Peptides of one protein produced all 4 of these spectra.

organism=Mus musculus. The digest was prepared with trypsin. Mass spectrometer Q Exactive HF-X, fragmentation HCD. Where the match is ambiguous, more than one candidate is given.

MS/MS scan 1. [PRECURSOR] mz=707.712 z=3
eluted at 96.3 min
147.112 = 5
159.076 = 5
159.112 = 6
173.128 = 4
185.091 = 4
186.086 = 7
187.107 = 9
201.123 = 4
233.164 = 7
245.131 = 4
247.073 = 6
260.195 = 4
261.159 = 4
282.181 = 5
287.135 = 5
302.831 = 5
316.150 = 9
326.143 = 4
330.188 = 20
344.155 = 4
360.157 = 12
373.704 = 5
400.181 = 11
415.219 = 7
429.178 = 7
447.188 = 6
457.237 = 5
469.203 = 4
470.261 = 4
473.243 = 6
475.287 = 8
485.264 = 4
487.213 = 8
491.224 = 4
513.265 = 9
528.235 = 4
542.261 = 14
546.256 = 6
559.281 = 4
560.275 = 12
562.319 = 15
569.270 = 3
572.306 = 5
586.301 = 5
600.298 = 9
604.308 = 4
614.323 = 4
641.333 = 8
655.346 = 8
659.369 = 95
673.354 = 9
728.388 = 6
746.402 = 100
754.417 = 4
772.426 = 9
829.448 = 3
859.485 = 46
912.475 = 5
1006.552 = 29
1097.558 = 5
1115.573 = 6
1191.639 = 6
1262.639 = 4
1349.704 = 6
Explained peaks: [(147.11, "y1 +K"), (260.20, "y2 +I"), (475.29, "y4 +SQ"), (562.32, "y5 +S"), (659.37, "y6 +P"), (330.19, "y6^2"), (746.40, "y7 +S"), (373.70, "y7^2"), (859.49, "y8 +L"), (1006.55, "y9 +F"), (1191.64, "y11 +GQ"), (1349.70, "y13 +GT"), (187.11, "b2 +VS"), (415.22, "b4 +LD"), (546.26, "b5 +M"), (772.43, "b7 +LL"), (829.45, "b8 +G"), (1115.57, "b11 +TGQ"), (1262.64, "b12 +F"), (728.39, "y7-H2O"), (282.18, "b3-H2O"), (641.33, "b6-H2O"), (754.42, "b7-H2O"), (912.48, "b9-H2O"), (1097.56, "b11-H2O"), (159.11, "a2"), (159.08, "int GT"), (173.13, "int SL-CO"), (185.09, "int SP"), (186.09, "int GQ"), (201.12, "int SL"), (233.16, "int FL-CO"), (245.13, "int ML"), (247.07, "int DM"), (261.16, "int FL"), (287.14, "int TGQ"), (316.15, "int SLD"), (344.16, "int GTGQ"), (360.16, "int LDM"), (400.18, "int PSSQ"), (447.19, "int SLDM"), (473.24, "int LDML"), (513.27, "int PSSQI")]
Proposed sequence: VSLDMLLGTGQFLSPSSQIK (99%)

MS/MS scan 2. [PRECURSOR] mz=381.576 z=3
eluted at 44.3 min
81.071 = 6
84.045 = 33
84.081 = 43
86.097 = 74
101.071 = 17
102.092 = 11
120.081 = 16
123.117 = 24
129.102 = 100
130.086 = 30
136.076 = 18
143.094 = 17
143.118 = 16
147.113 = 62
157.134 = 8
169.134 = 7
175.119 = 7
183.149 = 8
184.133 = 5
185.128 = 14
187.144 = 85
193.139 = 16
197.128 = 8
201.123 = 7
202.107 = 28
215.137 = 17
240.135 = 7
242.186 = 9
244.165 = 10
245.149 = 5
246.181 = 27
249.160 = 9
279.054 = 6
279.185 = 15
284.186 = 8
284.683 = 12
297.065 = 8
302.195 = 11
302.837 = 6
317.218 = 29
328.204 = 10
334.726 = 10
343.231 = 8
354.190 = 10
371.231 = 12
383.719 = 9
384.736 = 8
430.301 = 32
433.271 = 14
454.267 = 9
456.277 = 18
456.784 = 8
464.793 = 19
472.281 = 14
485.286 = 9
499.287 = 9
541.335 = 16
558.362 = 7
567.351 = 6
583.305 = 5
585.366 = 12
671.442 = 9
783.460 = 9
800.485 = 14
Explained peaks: [(147.11, "y1 +K"), (246.18, "y2 +V"), (317.22, "y3 +A"), (430.30, "y4 +L"), (558.36, "y5 +Q"), (671.44, "y6 +L"), (800.49, "y7 +E"), (464.79, "y8^2 +K"), (215.14, "b2 +TL"), (343.23, "b3 +K"), (472.28, "b4 +E"), (585.37, "b5 +L"), (129.10, "y1-H2O"), (130.09, "y1-NH3"), (541.34, "y5-NH3"), (783.46, "y7-NH3"), (456.28, "y8-NH3^2"), (197.13, "b2-H2O"), (454.27, "b4-H2O"), (567.35, "b5-H2O"), (187.14, "a2"), (157.13, "int LA-CO"), (185.13, "int LA"), (242.19, "int LK"), (499.29, "int KELQ"), (84.05, "immonium E-H2O"), (84.08, "immonium K-NH3"), (86.10, "immonium L/I"), (101.07, "immonium Q")]
Proposed sequence: TLKELQLAVK (99%)

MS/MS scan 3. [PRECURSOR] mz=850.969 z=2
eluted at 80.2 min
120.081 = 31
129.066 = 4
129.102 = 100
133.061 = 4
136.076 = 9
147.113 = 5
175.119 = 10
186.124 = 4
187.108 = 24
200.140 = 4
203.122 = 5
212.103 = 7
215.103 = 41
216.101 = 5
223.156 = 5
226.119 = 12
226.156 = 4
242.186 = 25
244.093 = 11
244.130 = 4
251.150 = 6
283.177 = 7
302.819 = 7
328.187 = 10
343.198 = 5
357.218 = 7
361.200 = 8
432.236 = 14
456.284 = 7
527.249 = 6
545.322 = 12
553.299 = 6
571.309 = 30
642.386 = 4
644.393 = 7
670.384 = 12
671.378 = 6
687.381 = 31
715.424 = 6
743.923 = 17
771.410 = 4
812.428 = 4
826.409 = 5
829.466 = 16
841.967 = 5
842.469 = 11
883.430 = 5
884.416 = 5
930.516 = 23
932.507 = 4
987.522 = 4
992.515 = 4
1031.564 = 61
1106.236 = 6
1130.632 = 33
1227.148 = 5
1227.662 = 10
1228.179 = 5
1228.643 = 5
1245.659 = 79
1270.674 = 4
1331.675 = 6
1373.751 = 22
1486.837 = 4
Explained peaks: [(175.12, "y1 +R"), (361.20, "y2 +W"), (432.24, "y3 +A"), (545.32, "y4 +L"), (644.39, "y5 +V"), (715.42, "y6 +A"), (829.47, "y7 +N"), (930.52, "y8 +T"), (1031.56, "y9 +T"), (1130.63, "y10 +V"), (1245.66, "y11 +D"), (1373.75, "y12 +K"), (687.38, "y12^2"), (1486.84, "y13 +L"), (743.92, "y13^2"), (215.10, "b2 +DV"), (328.19, "b3 +L"), (456.28, "b4 +K"), (571.31, "b5 +D"), (670.38, "b6 +V"), (1228.64, "y11-NH3"), (553.30, "b5-H2O"), (187.11, "a2"), (642.39, "a6"), (841.97, "precursor-H2O^2"), (242.19, "int LK"), (244.13, "int KD"), (343.20, "int KDV")]
Proposed sequence: DVLKDVTTNAVLAWR (99%)

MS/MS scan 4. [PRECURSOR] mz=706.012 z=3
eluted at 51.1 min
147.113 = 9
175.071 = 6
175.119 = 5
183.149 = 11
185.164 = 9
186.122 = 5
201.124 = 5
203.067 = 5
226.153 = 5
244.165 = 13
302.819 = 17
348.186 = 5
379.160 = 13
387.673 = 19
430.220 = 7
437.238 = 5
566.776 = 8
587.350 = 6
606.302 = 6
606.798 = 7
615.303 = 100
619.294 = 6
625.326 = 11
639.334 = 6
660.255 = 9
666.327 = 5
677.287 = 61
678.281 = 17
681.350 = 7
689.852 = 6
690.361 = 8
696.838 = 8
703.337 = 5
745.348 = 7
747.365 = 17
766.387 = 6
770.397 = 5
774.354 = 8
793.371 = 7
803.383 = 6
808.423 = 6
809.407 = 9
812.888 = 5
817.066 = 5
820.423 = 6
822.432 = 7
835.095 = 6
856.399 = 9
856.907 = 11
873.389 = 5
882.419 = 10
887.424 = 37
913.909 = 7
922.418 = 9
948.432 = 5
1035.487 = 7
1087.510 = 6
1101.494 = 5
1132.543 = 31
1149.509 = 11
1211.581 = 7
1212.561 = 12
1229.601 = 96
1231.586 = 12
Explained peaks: [(147.11, "y1 +K"), (348.19, "y3 +NS"), (793.37, "y7"), (922.42, "y8 +E"), (1035.49, "y9 +L"), (1132.54, "y10 +P"), (566.78, "y10^2"), (1229.60, "y11 +P"), (615.30, "y11^2"), (677.29, "b6"), (387.67, "b7^2 +P"), (887.42, "b8 +L"), (1211.58, "y11-H2O"), (1212.56, "y11-NH3"), (606.30, "y11-H2O^2"), (606.80, "y11-NH3^2"), (660.26, "b6-NH3"), (379.16, "b7-NH3^2"), (437.24, "int PPLE")]
Proposed sequence: FDKDGNPLPPLETNTENSK (99%)

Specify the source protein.
BC005685 protein (BC005685, Q99J11).

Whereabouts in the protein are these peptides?
TLKELQLAVK (105-114), VSLDMLLGTGQFLSPSSQIK (179-198), DVLKDVTTNAVLAWR (202-216), FDKDGNPLPPLETNTENSK (384-402).

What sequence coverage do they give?
Covered: 64 of 404 residues = 16%.